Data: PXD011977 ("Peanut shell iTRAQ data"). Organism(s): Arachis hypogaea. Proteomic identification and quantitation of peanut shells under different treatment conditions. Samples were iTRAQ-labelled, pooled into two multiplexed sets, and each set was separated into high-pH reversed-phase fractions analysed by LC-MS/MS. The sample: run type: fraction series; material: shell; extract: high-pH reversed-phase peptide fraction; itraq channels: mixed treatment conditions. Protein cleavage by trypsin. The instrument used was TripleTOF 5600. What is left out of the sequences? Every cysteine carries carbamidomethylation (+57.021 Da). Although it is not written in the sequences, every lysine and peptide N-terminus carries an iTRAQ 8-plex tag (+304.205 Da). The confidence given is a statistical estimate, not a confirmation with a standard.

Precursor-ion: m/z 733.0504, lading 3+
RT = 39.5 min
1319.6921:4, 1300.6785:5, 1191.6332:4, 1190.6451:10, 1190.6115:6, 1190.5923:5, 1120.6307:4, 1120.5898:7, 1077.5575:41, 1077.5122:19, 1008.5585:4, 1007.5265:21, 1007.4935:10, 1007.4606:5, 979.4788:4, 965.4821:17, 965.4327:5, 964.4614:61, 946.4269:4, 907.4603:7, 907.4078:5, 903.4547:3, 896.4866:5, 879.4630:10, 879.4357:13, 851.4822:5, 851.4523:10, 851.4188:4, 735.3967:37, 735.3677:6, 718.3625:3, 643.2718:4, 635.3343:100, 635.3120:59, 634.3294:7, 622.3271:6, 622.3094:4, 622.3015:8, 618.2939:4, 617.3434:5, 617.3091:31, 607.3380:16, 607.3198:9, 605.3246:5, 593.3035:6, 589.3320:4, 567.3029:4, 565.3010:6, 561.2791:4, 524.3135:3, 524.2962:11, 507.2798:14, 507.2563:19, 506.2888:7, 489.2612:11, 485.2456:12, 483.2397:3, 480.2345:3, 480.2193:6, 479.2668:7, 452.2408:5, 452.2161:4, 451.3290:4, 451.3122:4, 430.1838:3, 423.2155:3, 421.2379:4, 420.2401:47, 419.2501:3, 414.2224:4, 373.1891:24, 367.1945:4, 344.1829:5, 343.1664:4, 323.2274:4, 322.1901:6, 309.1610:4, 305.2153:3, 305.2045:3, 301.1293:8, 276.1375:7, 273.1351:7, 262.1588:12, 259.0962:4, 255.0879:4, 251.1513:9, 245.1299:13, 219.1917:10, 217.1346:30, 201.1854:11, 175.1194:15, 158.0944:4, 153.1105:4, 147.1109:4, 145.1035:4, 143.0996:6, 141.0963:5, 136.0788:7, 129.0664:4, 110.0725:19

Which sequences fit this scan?
DSQPFQIIGGDLHYFR (confidence 99%)

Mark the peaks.
110.0725: imm. H
158.0944: y1-NH3+
175.1194: y1+
217.1346: int. PF-CO
245.1299: int. PF
251.1513: int. LH
273.1351: int. HY-CO
276.1375: int. FQ
301.1293: int. HY
305.2153: cleaved tag
322.1901: y2+
373.1891: int. QPF
420.2401: b1+
485.2456: y3+
489.2612: b2-H2O+
507.2798: b2+
593.3035: y15+++
607.3380: a3+
617.3091: b3-H2O+
618.2939: b3-NH3+
622.3094: y4+
635.3343: b3+
718.3625: y5-NH3+
735.3967: y5+
879.4630: b5+
964.4614: y8+
1007.4935: b6+
1077.5575: y9+
1120.5898: b7+
1190.6451: y10+
1300.6785: y11-H2O+